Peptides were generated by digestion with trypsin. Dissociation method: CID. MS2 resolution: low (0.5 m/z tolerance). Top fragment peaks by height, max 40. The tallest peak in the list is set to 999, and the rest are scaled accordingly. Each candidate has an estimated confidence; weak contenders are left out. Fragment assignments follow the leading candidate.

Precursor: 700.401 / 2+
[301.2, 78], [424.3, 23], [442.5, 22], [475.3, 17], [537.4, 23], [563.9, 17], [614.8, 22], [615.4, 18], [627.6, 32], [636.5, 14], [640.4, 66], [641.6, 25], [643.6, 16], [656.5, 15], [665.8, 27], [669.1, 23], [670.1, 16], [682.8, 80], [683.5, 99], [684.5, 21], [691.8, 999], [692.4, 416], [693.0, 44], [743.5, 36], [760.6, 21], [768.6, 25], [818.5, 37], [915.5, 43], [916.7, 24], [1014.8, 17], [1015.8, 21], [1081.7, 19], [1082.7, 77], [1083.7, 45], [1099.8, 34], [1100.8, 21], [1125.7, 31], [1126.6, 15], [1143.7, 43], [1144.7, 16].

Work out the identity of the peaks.
y3+ = 301.2; y6+ = 640.4; y6+ M+1 = 641.6; prec-H2O++ = 691.8; b6-NH3+ = 743.5; b6+ = 760.6; y7+ = 768.6; y8+ = 915.5; y8+ M+1 = 916.7; b9-H2O+ = 1081.7; b9-NH3+ = 1082.7; b9-NH3+ M+1 = 1083.7; b9+ = 1099.8; b9+ M+1 = 1100.8; y10-H2O+ = 1125.7; y10+ = 1143.7; y10+ M+1 = 1144.7

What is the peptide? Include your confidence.
QKEVFKPIEPGK
Posterior probability: 0.99

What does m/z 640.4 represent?
The peak at m/z 640.4 comes from y6+, that is, the last 6 residues (PIEPGK), charge 1+.

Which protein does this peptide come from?
Cysteine--tRNA ligase (cysS, A6QEI2), residues 11 to 22.

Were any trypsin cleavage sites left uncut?
The number of missed sites is 1: after K2.